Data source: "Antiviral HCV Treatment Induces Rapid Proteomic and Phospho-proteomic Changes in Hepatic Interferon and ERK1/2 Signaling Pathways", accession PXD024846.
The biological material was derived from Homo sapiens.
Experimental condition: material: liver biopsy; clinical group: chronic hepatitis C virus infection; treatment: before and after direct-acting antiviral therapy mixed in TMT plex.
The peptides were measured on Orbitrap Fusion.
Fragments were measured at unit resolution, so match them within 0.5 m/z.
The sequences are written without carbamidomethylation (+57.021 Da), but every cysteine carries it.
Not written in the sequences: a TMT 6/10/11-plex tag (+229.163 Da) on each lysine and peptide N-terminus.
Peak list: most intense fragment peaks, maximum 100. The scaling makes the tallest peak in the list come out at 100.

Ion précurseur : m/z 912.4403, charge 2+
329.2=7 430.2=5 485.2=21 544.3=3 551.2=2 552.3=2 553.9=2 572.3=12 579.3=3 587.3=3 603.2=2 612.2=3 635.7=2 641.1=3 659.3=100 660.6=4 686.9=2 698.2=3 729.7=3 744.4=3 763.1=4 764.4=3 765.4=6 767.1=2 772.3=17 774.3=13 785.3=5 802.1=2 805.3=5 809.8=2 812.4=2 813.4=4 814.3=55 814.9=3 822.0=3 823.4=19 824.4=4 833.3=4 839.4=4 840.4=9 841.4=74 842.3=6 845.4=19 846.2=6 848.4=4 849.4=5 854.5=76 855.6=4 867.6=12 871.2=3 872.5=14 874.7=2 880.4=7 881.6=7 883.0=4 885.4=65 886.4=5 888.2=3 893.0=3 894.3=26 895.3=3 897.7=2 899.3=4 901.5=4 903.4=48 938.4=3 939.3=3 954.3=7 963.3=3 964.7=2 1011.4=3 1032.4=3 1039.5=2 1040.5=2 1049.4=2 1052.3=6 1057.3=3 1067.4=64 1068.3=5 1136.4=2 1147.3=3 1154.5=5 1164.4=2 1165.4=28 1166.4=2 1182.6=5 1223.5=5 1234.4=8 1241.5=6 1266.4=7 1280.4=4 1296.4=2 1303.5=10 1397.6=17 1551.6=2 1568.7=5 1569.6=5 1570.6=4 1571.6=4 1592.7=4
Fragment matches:
y5	485.2
y6	572.3
y9	885.4
y10	1052.3
y11	1165.4
b1	329.2
b2	430.2
b3	544.3
b5	772.3
b13	1592.7
y10-H3PO4	954.3
y11-H3PO4	1067.4
y12-H3PO4	1182.6
y13-H3PO4	1296.4
y14-H3PO4	1397.6
b6-H3PO4	841.4
b7-H3PO4	938.4
b9-H3PO4	1154.5
b9-H2O	1234.4
b10-H3PO4	1241.5
b14-H3PO4	1551.6
a5	744.4
y7 or b4	659.3
p-H2O^2	903.4
b6-H3PO4 13C	842.3
y9 13C	886.4
y11-H3PO4 13C	1068.3
y11 13C	1166.4
Possible peptides: {"VTNDIS(ph)PESSPGVGR": "95%"}
Elemental formula: C70[13C]4H124N20[15N]O30P | Mass error: -0.3 ppm | Bonds covered: 9 of 14 | Order not fixed by the main ion series: P7-S9, P11-V13, G14-R15